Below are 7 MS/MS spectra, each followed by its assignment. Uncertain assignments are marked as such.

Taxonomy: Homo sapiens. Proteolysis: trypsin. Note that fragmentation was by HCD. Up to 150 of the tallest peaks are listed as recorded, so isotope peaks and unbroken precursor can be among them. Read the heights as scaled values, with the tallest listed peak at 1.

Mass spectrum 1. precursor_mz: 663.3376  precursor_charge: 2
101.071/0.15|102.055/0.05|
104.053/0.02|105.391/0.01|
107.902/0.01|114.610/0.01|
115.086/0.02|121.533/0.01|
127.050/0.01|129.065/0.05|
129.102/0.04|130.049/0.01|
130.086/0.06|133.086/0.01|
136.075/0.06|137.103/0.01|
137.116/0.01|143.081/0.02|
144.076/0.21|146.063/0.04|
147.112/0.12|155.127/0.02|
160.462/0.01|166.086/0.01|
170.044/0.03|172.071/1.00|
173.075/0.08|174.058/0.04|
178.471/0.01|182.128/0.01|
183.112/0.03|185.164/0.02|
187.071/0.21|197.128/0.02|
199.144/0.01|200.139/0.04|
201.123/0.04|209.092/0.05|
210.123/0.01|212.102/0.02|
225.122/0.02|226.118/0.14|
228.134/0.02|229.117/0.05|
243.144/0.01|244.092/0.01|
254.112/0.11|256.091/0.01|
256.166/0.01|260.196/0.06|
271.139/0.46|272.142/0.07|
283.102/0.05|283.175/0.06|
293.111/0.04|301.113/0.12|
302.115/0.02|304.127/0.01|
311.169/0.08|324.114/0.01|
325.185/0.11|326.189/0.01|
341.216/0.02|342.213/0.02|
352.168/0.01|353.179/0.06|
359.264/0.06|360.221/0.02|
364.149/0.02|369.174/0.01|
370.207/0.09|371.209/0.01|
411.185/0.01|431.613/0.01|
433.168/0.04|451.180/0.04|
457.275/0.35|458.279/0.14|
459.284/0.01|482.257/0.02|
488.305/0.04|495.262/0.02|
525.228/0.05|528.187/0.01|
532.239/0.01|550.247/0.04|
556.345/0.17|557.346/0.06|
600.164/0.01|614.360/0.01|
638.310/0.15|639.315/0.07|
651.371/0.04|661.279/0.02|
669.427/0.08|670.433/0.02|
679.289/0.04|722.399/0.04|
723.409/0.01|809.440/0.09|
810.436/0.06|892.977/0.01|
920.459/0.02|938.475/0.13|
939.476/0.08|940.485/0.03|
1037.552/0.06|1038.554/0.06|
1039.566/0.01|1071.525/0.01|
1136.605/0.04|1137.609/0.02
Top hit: [Acetyl]-M[Oxidation]VVESAYEVIK [90%]
Modifications: acetylation on the N-terminus and oxidation on M1
Calculated mass: 1324.6585 Da
Bond coverage: 10 of 10
Protein match: L-lactate dehydrogenase B chain (LDHB, P07195)
Position in protein: 234-244
Explained peaks: immonium E at 102.055 | immonium M at 104.053 | y1-18 at 129.102 | y1-17 at 130.086 | immonium Y at 136.075 | y1 at 147.112 | b2-64 at 225.122 | y2 at 260.196 | y3 at 359.264 | y4 at 488.305 | y5 at 651.371 | y6 at 722.399 | y6+i at 723.409 | y7 at 809.440 | y8-18 at 920.459 | y8 at 938.475 | y8+i at 939.476 | y8+2i at 940.485 | y9 at 1037.552 | y9+i at 1038.554 | y9+2i at 1039.566 | y10 at 1136.605 | y10+i at 1137.609

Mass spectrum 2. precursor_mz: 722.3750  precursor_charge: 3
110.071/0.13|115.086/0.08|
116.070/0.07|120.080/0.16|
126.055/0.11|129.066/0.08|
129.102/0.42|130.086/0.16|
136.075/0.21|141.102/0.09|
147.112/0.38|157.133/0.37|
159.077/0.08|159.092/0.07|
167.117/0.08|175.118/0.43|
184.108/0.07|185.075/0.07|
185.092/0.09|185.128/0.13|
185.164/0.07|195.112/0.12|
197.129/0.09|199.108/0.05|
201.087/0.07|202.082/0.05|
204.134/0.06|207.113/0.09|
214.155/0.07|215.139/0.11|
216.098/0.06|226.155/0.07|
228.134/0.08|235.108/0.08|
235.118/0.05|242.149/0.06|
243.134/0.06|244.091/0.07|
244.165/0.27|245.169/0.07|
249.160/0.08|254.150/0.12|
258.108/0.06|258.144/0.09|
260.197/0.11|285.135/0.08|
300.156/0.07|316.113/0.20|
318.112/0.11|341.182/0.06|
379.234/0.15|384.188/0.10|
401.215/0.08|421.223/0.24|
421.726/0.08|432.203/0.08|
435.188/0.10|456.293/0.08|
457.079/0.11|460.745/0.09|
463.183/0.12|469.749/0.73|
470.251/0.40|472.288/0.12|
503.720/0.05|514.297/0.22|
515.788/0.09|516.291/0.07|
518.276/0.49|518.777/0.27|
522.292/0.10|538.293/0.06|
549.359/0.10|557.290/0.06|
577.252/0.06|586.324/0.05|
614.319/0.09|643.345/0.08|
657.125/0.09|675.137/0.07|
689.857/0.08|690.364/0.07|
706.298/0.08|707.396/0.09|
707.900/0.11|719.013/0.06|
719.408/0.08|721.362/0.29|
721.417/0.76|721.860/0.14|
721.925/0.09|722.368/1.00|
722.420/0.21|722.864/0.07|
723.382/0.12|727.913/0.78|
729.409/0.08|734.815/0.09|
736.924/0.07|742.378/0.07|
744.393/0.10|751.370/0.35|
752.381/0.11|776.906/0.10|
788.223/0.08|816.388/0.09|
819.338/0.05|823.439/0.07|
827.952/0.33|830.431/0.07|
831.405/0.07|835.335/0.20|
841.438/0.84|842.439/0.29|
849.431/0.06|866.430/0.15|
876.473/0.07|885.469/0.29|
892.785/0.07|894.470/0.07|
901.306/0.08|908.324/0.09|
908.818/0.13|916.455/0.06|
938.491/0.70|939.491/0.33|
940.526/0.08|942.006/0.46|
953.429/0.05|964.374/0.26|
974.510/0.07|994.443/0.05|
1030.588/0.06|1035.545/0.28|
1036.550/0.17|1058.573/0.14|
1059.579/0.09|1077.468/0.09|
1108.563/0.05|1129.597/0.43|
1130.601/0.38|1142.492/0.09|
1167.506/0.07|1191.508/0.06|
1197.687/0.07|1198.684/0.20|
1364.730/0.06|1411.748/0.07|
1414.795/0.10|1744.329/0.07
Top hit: ASLENVHPPIAPPPTEIPER isolated at M+1 [90%]
Modifications: none
Calculated mass: 2163.1324 Da
Bond coverage: 11 of 19
Protein match: E3 ubiquitin-protein ligase Hakai (CBLL1, Q75N03)
Position in protein: 200-219
Explained peaks: immonium H at 110.071 | b2 at 159.077 | y1 at 175.118 | a3 at 244.165 | a3+i at 245.169 | b3-18 at 254.150 | internal-PPIA at 379.234 | y3-17 at 384.188 | y3 at 401.215 | y7^2 at 421.223 | y7^2+i at 421.726 | y8-18^2 at 460.745 | y8^2 at 469.749 | y8^2+i at 470.251 | y4 at 514.297 | y9^2 at 518.276 | y9^2+i at 518.777 | b6 at 614.319 | y5 at 643.345 | y13^2 at 707.396 | y13^2+i at 707.900 | a7 at 723.382 | y6 at 744.393 | b7 at 751.370 | b8-17 at 831.405 | y7 at 841.438 | y7+i at 842.439 | y8 at 938.491 | y8+i at 939.491 | y9 at 1035.545 | y9+i at 1036.550 | b11 at 1129.597 | b11+i at 1130.601

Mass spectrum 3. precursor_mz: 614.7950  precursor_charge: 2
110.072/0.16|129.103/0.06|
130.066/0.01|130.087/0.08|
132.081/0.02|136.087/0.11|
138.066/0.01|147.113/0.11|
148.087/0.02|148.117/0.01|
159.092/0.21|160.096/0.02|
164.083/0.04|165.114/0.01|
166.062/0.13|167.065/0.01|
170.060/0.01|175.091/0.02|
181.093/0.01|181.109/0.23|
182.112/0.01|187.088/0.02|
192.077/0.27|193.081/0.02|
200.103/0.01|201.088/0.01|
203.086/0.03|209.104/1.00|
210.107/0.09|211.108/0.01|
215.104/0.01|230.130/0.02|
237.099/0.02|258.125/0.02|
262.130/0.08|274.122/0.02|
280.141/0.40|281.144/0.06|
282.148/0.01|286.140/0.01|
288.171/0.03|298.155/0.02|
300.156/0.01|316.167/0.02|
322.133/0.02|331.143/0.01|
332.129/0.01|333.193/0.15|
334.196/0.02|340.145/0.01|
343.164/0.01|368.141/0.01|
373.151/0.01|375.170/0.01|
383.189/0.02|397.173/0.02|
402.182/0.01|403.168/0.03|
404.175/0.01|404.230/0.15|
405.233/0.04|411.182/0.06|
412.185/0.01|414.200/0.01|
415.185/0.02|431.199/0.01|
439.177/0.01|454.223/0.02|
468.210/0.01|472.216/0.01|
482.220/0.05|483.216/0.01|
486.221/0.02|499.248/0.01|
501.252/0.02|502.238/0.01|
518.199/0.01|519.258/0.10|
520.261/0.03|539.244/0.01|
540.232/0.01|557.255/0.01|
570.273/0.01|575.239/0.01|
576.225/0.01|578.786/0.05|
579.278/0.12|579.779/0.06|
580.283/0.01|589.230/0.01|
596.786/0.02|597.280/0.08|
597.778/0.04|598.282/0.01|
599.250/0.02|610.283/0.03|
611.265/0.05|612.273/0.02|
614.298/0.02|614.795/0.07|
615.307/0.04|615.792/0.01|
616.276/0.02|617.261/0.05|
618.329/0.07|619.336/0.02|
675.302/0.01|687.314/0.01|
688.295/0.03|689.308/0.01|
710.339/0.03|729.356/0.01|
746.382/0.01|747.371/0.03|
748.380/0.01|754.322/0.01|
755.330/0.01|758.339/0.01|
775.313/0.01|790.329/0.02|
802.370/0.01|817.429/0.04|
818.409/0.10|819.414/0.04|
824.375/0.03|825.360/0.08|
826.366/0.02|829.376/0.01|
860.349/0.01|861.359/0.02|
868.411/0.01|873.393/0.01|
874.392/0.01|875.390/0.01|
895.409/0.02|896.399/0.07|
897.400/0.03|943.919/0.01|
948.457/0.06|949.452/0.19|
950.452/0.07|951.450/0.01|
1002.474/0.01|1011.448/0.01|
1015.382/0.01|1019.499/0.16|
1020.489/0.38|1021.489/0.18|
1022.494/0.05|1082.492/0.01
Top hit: AHAMAQ[Deamidated]VDAWK [99%]
Modifications: deamidation on Q6
Calculated mass: 1227.5706 Da
Bond coverage: 10 of 10
Explained peaks: immonium H at 110.072 | y1-18 at 129.103 | y1-17 at 130.087 | y1 at 147.113 | y1+i at 148.117 | immonium W at 159.092 | immonium W+i at 160.096 | internal-AM-28 at 175.091 | a2 at 181.109 | a2+i at 182.112 | internal-AQ[Deamidated] at 201.088 | internal-AM at 203.086 | b2 at 209.104 | b2+i at 210.107 | b2+2i at 211.108 | internal-VD at 215.104 | internal-AW-28 at 230.130 | internal-AW at 258.125 | b3-18 at 262.130 | internal-AMA at 274.122 | b3 at 280.141 | b3+i at 281.144 | b3+2i at 282.148 | internal-VDA at 286.140 | internal-AQ[Deamidated]V at 300.156 | y2-17 at 316.167 | internal-MAQ[Deamidated] at 332.129 | y2 at 333.193 | y2+i at 334.196 | internal-HAM at 340.145 | internal-DAW at 373.151 | a4 at 383.189 | internal-AMAQ[Deamidated] at 403.168 | internal-AMAQ[Deamidated]+i at 404.175 | y3 at 404.230 | y3+i at 405.233 | b4 at 411.182 | b4+i at 412.185 | internal-AQ[Deamidated]VD at 415.185 | internal-MAQ[Deamidated]V at 431.199 | a5 at 454.223 | b5 at 482.220 | y4-18 at 501.252 | y4-17 at 502.238 | y4 at 519.258 | y4+i at 520.261 | y10-18^2 at 570.273 | y10^2 at 579.278 | y10^2+i at 579.779 | y10^2+2i at 580.283 | b6 at 611.265 | b6+i at 612.273 | parent^2 at 614.795 | y5 at 618.329 | y5+i at 619.336 | b7 at 710.339 | y6-18 at 729.356 | y6 at 747.371 | y6+i at 748.380 | y7 at 818.409 | y7+i at 819.414 | b8 at 825.360 | b8+i at 826.366 | b9 at 896.399 | b9+i at 897.400 | y8 at 949.452 | y8+i at 950.452 | y8+2i at 951.450 | y9-18 at 1002.474 | y9 at 1020.489 | y9+i at 1021.489 | y9+2i at 1022.494

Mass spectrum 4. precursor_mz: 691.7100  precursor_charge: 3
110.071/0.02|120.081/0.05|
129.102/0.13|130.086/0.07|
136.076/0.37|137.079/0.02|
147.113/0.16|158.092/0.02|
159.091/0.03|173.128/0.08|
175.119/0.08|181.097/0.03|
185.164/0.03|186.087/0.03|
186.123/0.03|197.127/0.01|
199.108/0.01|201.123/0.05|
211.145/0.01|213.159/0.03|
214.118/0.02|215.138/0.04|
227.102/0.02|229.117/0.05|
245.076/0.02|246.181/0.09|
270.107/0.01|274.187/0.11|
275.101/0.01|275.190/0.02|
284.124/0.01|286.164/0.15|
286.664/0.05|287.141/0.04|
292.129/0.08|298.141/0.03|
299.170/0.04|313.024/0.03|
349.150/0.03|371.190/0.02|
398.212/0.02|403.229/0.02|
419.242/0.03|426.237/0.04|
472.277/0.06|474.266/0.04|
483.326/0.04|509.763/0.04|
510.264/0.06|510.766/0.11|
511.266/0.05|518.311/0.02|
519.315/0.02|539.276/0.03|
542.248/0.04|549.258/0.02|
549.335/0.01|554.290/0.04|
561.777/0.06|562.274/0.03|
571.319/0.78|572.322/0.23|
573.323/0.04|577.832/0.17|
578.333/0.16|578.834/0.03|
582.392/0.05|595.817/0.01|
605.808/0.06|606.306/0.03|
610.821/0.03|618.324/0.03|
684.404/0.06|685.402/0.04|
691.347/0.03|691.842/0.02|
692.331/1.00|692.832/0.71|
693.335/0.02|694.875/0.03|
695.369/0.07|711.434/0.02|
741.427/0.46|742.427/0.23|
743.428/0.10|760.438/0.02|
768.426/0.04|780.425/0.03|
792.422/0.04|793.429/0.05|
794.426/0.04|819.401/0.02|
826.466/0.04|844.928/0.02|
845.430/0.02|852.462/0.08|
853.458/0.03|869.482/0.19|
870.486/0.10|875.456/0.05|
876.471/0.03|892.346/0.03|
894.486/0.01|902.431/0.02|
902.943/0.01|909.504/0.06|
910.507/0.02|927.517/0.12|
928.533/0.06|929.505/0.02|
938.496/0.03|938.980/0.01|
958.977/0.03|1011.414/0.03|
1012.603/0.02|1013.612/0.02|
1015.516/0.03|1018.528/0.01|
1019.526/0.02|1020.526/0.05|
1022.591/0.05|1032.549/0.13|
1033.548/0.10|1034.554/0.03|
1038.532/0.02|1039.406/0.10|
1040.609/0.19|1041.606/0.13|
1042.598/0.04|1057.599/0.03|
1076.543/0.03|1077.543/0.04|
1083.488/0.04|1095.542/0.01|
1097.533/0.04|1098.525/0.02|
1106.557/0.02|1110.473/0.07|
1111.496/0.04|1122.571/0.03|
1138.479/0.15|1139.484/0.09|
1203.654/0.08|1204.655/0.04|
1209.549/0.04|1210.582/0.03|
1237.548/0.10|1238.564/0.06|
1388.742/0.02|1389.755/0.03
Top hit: KAGLLVEDTLYQGLPAEVR isolated at M+1 [90%]
Modifications: none
Calculated mass: 2071.1314 Da
Bond coverage: 14 of 18
Protein match: Volume-regulated anion channel subunit LRRC8E (LRRC8E, Q6NSJ5)
Position in protein: 772-790
Explained peaks: b3-18^2 at 120.081 | immonium Y at 136.076 | immonium Y+i at 137.079 | y1-17 at 158.092 | y1 at 175.119 | internal-LV-28 at 185.164 | internal-QG at 186.087 | internal-TL-18 at 197.127 | internal-VE-28 at 201.123 | internal-LP at 211.145 | internal-LV at 213.159 | internal-TL at 215.138 | internal-VE at 229.117 | internal-ED at 245.076 | y2 at 274.187 | y2+i at 275.190 | y5^2 at 286.164 | y5^2+i at 286.664 | internal-YQ at 292.129 | internal-PAE at 298.141 | internal-QGL at 299.170 | internal-YQG at 349.150 | y3 at 403.229 | y8-18^2 at 426.237 | y4 at 474.266 | b5 at 483.326 | y5-17 at 554.290 | y5 at 571.319 | y5+i at 572.322 | y5+2i at 573.323 | b6 at 582.392 | y6 at 684.404 | y6+i at 685.402 | b13^2 at 694.875 | b7 at 711.434 | y7 at 741.427 | y7+i at 742.427 | y7+2i at 743.428 | b8 at 826.466 | y8-17 at 852.462 | y8-17+i at 853.458 | y8 at 869.482 | y8+i at 870.486 | b9-18 at 909.504 | b9-18+i at 910.507 | b9 at 927.517 | a10 at 1012.603 | a10+i at 1013.612 | y9-17 at 1015.516 | b10-18 at 1022.591 | y9 at 1032.549 | y9+i at 1033.548 | y9+2i at 1034.554 | b10 at 1040.609 | b10+i at 1041.606 | b11 at 1203.654 | b11+i at 1204.655 | b13 at 1388.742 | b13+i at 1389.755

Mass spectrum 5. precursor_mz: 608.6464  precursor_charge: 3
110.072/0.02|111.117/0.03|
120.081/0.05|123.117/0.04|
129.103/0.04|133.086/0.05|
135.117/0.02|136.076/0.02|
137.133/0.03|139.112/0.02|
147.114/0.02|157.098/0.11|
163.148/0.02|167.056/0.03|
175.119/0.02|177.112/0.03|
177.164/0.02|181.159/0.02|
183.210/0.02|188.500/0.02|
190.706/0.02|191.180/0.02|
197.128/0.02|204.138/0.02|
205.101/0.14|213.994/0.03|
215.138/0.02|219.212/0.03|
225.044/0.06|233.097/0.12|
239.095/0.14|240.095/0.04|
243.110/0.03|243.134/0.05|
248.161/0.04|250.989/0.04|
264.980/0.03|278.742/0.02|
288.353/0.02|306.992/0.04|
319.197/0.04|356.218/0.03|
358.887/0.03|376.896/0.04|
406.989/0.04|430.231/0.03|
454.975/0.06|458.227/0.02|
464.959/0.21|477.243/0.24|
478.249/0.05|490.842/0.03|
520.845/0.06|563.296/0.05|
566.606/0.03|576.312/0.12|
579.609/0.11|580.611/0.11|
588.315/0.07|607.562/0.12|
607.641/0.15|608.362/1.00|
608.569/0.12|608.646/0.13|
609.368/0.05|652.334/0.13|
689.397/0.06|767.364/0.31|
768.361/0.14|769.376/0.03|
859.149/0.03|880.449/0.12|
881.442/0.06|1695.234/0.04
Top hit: TMLELLN[Deamidated]QLDGFEATK [50%]; or TMLELLNQLDGFEATK isolated at M+1 [25%]; or TMLELLNQ[Deamidated]LDGFEATK [20%]
Protein match: 26S proteasome regulatory subunit 8 (PSMC5, P62195)
Position in protein: 272-287
Explained peaks for the leading candidate: immonium F at 120.081 | y1-18 at 129.103 | y1 at 147.114 | a2 at 205.101 | b2 at 233.097 | y2 at 248.161 | y3 at 319.197 | internal-LEL at 356.218 | y4-18 at 430.231 | b5 at 588.315 | parent^3 at 608.646 | y6 at 652.334 | y7 at 767.364 | y7+i at 768.361 | y8 at 880.449

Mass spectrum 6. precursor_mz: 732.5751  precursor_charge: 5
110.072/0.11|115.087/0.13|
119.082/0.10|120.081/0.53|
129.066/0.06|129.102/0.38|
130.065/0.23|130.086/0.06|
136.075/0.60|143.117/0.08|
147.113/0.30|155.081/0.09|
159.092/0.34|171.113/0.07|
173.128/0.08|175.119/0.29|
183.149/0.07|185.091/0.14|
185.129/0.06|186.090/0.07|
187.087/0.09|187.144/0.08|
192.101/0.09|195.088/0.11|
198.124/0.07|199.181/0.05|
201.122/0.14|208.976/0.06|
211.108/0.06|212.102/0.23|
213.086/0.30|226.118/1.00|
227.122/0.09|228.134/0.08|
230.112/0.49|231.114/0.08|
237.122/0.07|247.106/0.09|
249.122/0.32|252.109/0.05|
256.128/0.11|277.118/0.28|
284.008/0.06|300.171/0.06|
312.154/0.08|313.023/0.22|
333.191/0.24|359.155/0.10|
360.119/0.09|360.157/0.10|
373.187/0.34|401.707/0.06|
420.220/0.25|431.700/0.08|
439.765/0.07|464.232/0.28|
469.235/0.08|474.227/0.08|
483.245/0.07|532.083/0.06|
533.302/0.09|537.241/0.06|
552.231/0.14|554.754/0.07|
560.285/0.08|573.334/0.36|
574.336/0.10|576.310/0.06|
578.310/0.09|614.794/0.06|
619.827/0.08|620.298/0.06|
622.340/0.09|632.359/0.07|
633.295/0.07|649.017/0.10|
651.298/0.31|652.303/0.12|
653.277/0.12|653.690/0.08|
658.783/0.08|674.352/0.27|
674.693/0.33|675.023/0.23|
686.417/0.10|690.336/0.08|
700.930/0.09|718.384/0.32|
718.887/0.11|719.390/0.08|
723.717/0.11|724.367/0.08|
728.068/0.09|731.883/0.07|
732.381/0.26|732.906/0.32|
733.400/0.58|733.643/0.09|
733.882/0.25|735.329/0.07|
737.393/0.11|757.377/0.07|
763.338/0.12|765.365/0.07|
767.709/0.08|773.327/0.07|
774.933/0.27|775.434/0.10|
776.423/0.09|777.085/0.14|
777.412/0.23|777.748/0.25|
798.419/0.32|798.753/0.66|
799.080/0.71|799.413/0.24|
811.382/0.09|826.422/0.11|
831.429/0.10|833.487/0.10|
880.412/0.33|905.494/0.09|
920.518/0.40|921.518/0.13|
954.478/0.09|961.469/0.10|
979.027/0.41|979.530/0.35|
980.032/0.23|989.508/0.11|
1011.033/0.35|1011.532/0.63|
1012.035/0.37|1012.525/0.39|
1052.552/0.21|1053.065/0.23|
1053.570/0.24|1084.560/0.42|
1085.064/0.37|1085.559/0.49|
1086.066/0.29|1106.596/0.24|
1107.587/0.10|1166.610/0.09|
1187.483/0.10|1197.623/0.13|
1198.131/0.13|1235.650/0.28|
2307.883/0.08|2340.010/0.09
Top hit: GHNGWVTQIATTPQFPDM[Oxidation]ILSASRDKTIIMWK [90%]
Modifications: oxidation on M18
Calculated mass: 3657.8436 Da
Bond coverage: 12 of 31
Protein match: Small ribosomal subunit protein RACK1 (RACK1, P63244)
Position in protein: 13-44
Explained peaks: immonium H at 110.072 | immonium F at 120.081 | y1-18 at 129.102 | y1-17 at 130.086 | y1 at 147.113 | immonium W at 159.092 | b2 at 195.088 | y2 at 333.191 | internal-PDM[Oxidation] at 360.119 | internal-FPD at 360.157 | internal-PQF at 373.187 | b8-18^2 at 431.700 | y3 at 464.232 | b5 at 552.231 | y4-17 at 560.285 | b6-18 at 633.295 | b6 at 651.298 | b6+i at 652.303 | y17^3 at 674.352 | y17^3+i at 674.693 | y17^3+2i at 675.023 | y12^2 at 718.384 | y12^2+i at 718.887 | y12^2+2i at 719.390 | b7-17 at 735.329 | y13^2 at 774.933 | y13^2+i at 775.434 | y20^3 at 798.419 | y20^3+i at 798.753 | b15-17^2 at 811.382 | b8 at 880.412 | y17-64^2 at 979.027 | y17-64^2+i at 979.530 | y17-64^2+2i at 980.032 | y17^2 at 1011.033 | y17^2+i at 1011.532 | y17^2+2i at 1012.035 | y18^2 at 1084.560 | y18^2+i at 1085.064 | y18^2+2i at 1085.559 | y18^2+3i at 1086.066

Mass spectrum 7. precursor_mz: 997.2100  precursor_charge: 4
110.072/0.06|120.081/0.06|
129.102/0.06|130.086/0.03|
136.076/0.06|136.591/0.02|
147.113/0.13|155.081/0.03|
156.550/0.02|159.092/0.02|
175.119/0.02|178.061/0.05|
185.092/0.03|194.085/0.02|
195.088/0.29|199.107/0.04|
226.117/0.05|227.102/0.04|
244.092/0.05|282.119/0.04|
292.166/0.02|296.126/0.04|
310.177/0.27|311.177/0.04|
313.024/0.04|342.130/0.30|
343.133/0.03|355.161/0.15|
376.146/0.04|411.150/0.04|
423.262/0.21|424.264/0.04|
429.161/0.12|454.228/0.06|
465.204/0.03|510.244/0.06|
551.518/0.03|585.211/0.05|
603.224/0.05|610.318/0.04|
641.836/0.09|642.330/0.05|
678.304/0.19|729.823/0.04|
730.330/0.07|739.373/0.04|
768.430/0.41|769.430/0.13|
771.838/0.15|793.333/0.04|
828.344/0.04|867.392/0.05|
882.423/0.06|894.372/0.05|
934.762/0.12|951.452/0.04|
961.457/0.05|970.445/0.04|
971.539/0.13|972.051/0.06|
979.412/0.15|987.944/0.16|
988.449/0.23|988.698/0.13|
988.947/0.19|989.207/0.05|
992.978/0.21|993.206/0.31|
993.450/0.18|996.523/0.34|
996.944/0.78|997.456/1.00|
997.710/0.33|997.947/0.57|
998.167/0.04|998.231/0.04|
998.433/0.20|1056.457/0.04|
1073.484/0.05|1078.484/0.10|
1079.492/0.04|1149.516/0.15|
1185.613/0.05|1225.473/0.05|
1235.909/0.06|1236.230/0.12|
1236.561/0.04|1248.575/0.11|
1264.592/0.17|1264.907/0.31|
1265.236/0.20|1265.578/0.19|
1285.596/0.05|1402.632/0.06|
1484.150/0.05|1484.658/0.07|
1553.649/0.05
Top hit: GHSGAVMELHYNTDGSMLFSASTDKTVAVWDSETGER [90%]
Modifications: none
Calculated mass: 3984.7894 Da
Bond coverage: 14 of 36
Protein match: U5 small nuclear ribonucleoprotein 40 kDa protein (SNRNP40, Q96DI7)
Position in protein: 107-143
Explained peaks: immonium H at 110.072 | immonium F at 120.081 | immonium Y at 136.076 | immonium W at 159.092 | y1 at 175.119 | b2 at 195.088 | b3 at 282.119 | b10^2 at 510.244 | y6 at 678.304 | y13^2 at 739.373 | y7 at 793.333 | b9 at 882.423 | b17^2 at 894.372 | y18-17^2 at 961.457 | y8 at 979.412 | y9 at 1078.484 | y9+i at 1079.492 | y10 at 1149.516 | y11 at 1248.575 | y35^3 at 1264.592 | y26^2 at 1402.632 | y27^2 at 1484.150 | y27^2+i at 1484.658